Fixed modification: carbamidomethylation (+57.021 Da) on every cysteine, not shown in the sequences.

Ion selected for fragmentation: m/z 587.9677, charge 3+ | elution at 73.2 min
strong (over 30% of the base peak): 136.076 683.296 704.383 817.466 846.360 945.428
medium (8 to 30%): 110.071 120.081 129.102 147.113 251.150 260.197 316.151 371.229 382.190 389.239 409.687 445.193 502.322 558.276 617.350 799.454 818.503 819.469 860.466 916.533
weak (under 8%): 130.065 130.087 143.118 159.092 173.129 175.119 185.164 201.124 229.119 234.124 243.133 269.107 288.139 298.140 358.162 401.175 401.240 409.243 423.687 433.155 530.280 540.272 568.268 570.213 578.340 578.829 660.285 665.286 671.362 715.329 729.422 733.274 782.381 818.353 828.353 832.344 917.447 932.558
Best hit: LHMWDYVLSDIEIK
Confidence in the match: very strong
Also possible: n/a
PTMs: none
Calculated mass: 1760.8807 Da
Intensity explained: 80%
Residues whose order the peaks leave open: L1-H2
Interpreted peaks:
m/z 147.11: y1
m/z 260.20: y2
m/z 389.24: y3
m/z 502.32: y4
m/z 617.35: y5
m/z 704.38: y6
m/z 817.47: y7
m/z 916.53: y8
m/z 251.15: b2
m/z 382.19: b3
m/z 568.27: b4
m/z 683.30: b5
m/z 846.36: b6
m/z 423.69: b6++
m/z 945.43: b7
m/z 129.10: y1-H2O
m/z 130.09: y1-NH3
m/z 371.23: y3-H2O
m/z 799.45: y7-H2O
m/z 665.29: b5-H2O
m/z 828.35: b6-H2O
m/z 540.27: a4
m/z 173.13: internal LS-CO
m/z 201.12: internal LS
m/z 229.12: internal DI
m/z 243.13: internal IE
m/z 269.11: internal HM
m/z 298.14: internal LSD-H2O
m/z 316.15: internal LSD
m/z 358.16: internal DIE
m/z 433.16: internal MWD
m/z 445.19: internal SDIE
m/z 570.21: internal HMWD
m/z 110.07: Imm-H
m/z 136.08: Imm-Y
m/z 159.09: Imm-W

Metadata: Taxon: Scophthalmus maximus. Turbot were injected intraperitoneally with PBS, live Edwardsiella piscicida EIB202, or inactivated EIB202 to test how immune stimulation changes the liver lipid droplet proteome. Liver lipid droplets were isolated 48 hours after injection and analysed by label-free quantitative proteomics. The sample: material: liver lipid droplets; time: 48 hours post-injection; treatment: PBS injection (control). Enzyme used for proteolysis: trypsin. MS instrument: Q Exactive HF | fragmentation: HCD.